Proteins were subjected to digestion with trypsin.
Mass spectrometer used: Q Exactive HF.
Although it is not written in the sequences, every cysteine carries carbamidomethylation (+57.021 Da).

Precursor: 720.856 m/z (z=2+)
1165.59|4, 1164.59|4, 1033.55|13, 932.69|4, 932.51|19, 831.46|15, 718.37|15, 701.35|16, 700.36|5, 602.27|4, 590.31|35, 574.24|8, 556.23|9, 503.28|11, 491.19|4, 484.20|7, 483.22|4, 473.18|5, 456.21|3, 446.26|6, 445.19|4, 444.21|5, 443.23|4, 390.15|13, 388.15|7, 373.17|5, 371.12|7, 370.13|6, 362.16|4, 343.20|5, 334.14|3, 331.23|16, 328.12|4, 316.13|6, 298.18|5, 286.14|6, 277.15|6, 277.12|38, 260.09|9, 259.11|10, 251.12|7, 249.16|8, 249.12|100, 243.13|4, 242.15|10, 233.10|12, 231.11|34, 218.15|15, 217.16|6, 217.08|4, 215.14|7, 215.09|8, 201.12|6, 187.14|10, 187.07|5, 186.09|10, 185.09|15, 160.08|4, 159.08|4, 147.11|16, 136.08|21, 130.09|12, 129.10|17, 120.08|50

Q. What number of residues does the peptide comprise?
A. It contains 13 residues.

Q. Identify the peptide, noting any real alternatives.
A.
1. EFMTTLQSGDLAK [high]

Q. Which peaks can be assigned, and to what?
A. 147.11: y1, 218.15: y2, 331.23: y3, 446.26: y4, 503.28: y5, 590.31: y6, 718.37: y7, 831.46: y8, 932.51: y9, 1033.55: y10, 1164.59: y11, 277.12: b2, 129.10: y1-H2O, 130.09: y1-NH3, 201.12: y2-NH3, 700.36: y7-H2O, 701.35: y7-NH3, 259.11: b2-H2O, 390.15: b3-H2O, 491.19: b4-H2O, 249.12: a2, 187.14: TL-CO internal, 215.09: MT-H2O internal, 215.14: TL internal, 233.10: MT internal, 242.15: LQ internal, 260.09: SGD internal, 286.14: GDL internal, 316.13: MTT-H2O internal, 334.14: MTT internal, 343.20: TLQ internal, 373.17: SGDL internal, 388.15: QSGD internal, 120.08: imm. F, 1165.59: y11 isotope

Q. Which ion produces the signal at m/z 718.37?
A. m/z 718.37 is assigned as y7, that is, the last 7 residues (QSGDLAK), charge 1+.